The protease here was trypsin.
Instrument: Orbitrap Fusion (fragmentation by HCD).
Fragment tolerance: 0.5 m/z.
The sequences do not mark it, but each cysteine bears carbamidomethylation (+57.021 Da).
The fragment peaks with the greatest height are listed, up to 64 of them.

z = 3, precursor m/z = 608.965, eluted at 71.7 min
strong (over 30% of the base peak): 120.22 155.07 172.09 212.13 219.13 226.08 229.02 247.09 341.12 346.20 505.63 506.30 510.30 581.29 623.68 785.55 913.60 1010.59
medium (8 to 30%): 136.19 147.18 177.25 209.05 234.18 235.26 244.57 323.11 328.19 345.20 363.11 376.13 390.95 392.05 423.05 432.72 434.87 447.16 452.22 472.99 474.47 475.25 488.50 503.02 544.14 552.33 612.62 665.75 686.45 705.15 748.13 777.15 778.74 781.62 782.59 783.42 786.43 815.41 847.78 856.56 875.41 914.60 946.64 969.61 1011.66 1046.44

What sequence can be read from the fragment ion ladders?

Precursor m/z 608.965 at 3+ works out to 1823.873 Da neutral mass.

We read the y series from the C-terminus, starting from water plus a proton (19.018):
y1 147.18: +128.16 = K/Q
y2 234.18: +87.00 = S
y3 363.11: +128.93 = E
y4 510.30: +147.19 = F
y5 581.29: +70.99 = A
y7 785.55: +204.26 = perhaps F + G, or G + M(+15.99) (order unknown)
y8 856.56: +71.01 = A
y9 913.60: +57.04 = G
y10 1010.59: +96.99 = P
Spacing between the final y ion and MH+: 814.29 = an unassigned stretch

The b-ion series, read from the N-terminus, with a start of 1.007 (one proton):
b2 247.09: +246.08 = perhaps D + M, or F + V, or M(+15.99) + V (order unknown)
b3 346.20: +99.11 = V
b4 475.25: +129.05 = E
b6 686.45: +211.20 = perhaps N + P (order unknown)
b7 815.41: +128.96 = E
b9 969.61: +154.20 = perhaps G + P (order unknown)

From these steps alone: [246.08]VE[211.20]EPGA[204.26]AFES(K/Q).

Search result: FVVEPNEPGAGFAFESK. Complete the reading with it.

Gap 246.08 -> FV (246.137)
Gap 211.20 -> PN (211.096)
Gap 204.26 -> GF (204.090)
Its calculated mass is 1823.873 Da, and the precursor gives 1823.873.

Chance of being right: 0.99
Annotation: y1 at 147.18; y2 at 234.18; y3 at 363.11; y4 at 510.30; y5 at 581.29; y7 at 785.55; y8 at 856.56; y9 at 913.60; y10 at 1010.59; y10++ at 505.63; b2 at 247.09; b3 at 346.20; b4 at 475.25; b6 at 686.45; b7 at 815.41; b9 at 969.61; y3-H2O at 345.20; b3-H2O at 328.19; a2 at 219.13; imm(F) at 120.22; y7 13C at 786.43; y9 13C at 914.60; y10 13C at 1011.66